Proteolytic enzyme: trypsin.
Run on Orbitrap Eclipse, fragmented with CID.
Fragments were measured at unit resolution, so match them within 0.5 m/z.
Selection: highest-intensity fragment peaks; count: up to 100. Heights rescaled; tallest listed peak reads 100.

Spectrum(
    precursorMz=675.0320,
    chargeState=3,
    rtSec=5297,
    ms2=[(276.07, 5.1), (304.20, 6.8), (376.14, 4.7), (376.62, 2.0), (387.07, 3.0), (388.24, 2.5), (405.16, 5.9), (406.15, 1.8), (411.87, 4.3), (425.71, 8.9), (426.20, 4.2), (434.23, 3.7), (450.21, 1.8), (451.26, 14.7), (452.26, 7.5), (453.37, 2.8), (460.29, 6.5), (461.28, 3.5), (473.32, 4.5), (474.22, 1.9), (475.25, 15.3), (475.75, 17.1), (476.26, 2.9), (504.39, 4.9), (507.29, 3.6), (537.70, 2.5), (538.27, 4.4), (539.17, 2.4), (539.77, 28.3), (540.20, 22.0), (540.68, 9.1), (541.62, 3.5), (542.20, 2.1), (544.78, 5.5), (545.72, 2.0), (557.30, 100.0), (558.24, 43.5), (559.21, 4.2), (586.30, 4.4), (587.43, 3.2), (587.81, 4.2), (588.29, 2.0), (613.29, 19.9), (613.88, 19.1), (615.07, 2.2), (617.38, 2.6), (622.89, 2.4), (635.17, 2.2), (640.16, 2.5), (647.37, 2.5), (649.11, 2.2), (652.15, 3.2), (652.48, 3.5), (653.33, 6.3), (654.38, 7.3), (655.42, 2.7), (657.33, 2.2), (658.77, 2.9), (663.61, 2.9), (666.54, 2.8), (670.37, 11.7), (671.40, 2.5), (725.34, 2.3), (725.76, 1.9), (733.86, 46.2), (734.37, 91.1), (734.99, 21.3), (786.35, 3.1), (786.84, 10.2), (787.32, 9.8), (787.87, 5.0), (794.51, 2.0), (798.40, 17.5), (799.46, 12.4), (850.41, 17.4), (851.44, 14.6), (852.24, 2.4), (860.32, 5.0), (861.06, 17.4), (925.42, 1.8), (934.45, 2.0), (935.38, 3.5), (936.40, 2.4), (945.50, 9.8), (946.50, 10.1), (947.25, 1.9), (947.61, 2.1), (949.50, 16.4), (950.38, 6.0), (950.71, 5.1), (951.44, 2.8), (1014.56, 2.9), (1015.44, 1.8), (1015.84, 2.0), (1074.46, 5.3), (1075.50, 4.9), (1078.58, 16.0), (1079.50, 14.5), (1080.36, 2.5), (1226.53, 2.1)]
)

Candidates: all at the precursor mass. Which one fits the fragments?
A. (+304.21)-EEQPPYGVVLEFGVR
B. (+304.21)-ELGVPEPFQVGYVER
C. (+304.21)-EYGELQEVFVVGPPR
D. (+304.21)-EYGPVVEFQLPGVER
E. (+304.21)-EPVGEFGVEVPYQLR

(+304.21)-EYGPVVEFQLPGVER, labeled D.

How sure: 99%
Fragment ions:
y2: 304.20
b5++: 425.71
b1: 434.23
y4: 460.29
y8++: 473.32
b6++: 475.25
b7++: 539.77
y5: 557.30
y5 isotope: 558.24
b8++: 613.29
y6-NH3: 653.33
b3: 654.38
b3 isotope: 655.42
y6: 670.37
y6 isotope: 671.40
b10++: 734.37
y7: 798.40
b5: 850.41
y8: 945.50
b6: 949.50
b6 isotope: 950.38
y9: 1074.46
b7: 1078.58